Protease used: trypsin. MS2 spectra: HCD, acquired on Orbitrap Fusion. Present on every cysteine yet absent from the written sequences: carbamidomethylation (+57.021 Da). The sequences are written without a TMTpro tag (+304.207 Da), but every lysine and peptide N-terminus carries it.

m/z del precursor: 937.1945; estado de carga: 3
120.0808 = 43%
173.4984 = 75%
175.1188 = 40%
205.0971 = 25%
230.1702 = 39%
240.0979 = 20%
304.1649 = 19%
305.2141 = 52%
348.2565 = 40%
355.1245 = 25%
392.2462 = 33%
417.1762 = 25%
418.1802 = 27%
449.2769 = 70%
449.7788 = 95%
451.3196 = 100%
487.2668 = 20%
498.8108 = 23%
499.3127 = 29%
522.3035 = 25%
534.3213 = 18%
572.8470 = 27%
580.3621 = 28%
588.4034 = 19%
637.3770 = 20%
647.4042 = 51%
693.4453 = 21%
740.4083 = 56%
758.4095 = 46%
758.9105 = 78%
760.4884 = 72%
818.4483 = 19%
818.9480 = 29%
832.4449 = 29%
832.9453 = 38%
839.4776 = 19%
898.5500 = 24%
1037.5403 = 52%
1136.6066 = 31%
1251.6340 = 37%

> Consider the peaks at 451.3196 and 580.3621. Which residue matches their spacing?
Difference 129.0425, in line with glutamate (E) (residue mass 129.0426).

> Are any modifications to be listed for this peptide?
No.

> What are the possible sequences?
1. TQLLHVFQEDFILNNLEK, very strong, 99%

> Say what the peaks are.
451.32 y1 | 758.91 b10^2 13C | 760.49 b4 | 449.28 b5^2 | 305.21 tag ion | 647.40 b3 | 758.41 b10^2 | 120.08 immonium F | 499.31 b6^2 13C | 580.36 y2 | 498.81 b6^2 | 693.45 y3 | 534.32 b2